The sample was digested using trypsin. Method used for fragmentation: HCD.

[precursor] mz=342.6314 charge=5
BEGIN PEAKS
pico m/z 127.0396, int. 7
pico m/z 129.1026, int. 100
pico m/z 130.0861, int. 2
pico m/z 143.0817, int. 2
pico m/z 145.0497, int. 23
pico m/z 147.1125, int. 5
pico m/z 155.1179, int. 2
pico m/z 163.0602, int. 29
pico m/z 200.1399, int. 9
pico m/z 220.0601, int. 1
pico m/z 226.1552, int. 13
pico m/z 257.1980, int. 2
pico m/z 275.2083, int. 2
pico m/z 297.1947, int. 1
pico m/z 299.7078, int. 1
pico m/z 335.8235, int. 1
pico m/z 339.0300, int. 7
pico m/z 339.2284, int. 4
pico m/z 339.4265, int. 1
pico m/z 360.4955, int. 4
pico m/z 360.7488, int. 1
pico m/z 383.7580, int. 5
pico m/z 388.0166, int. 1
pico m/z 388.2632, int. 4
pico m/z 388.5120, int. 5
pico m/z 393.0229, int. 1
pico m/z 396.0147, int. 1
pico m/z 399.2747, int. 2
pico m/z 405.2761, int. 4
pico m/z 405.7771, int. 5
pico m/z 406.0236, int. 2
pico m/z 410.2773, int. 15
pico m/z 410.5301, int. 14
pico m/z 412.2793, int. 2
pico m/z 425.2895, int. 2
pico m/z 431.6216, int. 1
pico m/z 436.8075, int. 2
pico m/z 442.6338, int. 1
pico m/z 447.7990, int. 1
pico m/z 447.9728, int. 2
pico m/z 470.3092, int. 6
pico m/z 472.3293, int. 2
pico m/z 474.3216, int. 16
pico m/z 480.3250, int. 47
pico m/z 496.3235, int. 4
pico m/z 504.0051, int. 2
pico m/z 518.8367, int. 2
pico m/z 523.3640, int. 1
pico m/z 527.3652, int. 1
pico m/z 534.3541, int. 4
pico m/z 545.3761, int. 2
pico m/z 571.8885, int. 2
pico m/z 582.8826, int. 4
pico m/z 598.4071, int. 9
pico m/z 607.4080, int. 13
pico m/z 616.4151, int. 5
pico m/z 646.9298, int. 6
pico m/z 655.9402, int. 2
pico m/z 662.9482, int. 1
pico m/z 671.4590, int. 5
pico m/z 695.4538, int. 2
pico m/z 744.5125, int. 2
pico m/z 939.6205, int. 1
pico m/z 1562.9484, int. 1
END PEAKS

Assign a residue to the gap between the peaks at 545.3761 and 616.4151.
The peaks are 71.0390 apart, matching alanine (A) with residue mass 71.0371.

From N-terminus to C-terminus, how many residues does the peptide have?
17 residues in total.

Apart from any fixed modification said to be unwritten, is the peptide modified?
No modification to report.

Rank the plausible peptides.
AAKPKAAKAKKAAAKKK
ID confidence: confident, 99%

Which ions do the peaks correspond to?
129.1026 [y1-H2O] | 130.0861 [y1-NH3] | 143.0817 [b2] | 147.1125 [y1] | 257.1980 [y2-H2O] | 275.2083 [y2] | 297.1947 [AKP internal] | 339.0300 [parent-H2O^5] | 339.2284 [parent-NH3^5] | 339.4265 [parent-NH3^5 iso1] | 383.7580 [b8++] | 399.2747 [KAAK internal] | 405.2761 [y12+++] | 425.2895 [AKPK internal] | 436.8075 [y8++] | 447.9728 [y13+++] | 472.3293 [y9++] | 480.3250 [y14+++] | 496.3235 [b5] | 545.3761 [y5] | 571.8885 [y11++] | 582.8826 [b12++] | 607.4080 [y12++] | 616.4151 [y6] | 662.9482 [y13-NH3++] | 671.4590 [y13++] | 744.5125 [y7]